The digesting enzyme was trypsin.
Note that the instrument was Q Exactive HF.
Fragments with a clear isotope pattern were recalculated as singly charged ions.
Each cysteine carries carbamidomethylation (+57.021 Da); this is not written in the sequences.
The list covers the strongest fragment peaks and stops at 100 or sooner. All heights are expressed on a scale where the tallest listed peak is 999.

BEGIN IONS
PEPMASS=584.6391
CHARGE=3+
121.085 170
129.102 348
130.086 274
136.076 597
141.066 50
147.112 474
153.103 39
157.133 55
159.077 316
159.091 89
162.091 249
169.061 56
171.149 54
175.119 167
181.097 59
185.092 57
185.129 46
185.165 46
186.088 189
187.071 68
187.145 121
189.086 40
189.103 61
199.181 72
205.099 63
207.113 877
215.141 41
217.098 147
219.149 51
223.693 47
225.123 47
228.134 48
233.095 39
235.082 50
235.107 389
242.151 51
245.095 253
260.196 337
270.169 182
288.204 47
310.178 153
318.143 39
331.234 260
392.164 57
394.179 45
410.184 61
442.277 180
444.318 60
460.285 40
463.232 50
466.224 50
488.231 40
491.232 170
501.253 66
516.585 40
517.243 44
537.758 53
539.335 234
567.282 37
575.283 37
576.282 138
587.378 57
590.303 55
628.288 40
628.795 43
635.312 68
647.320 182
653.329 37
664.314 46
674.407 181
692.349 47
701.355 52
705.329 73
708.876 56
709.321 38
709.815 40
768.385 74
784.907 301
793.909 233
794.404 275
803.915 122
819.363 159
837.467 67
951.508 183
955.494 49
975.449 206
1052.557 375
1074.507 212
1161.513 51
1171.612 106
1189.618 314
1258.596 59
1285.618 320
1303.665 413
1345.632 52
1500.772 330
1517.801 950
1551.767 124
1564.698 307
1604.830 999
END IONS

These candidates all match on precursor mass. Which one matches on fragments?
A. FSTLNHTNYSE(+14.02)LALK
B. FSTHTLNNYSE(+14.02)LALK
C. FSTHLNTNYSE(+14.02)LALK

A, namely FSTLNHTNYSE(+14.02)LALK.

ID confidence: 0.90
Annotated peaks: {"y14": 1604.830, "y13": 1517.801, "a2": 207.113, "immonium Y": 136.076, "y1": 147.112, "y11": 1303.665, "b2": 235.107, "y9": 1052.557, "y1-H2O": 129.102, "y2": 260.196, "y13-NH3": 1500.772, "y10": 1189.618, "y14-H2O 2+ M+1": 794.404, "y1-NH3": 130.086, "y3": 331.234, "y14-H2O 2+": 793.909, "y8": 951.508, "y6": 674.407, "b2-H2O": 217.098, "internal TL-CO": 187.145, "y10-H2O": 1171.612, "y7": 837.467, "y4": 444.318, "y5": 587.378, "y12 2+": 708.876, "internal LA-CO": 157.133, "internal LN": 228.134, "internal LA": 185.129, "internal TL": 215.141, "internal ST": 189.086, "b3-H2O": 318.143}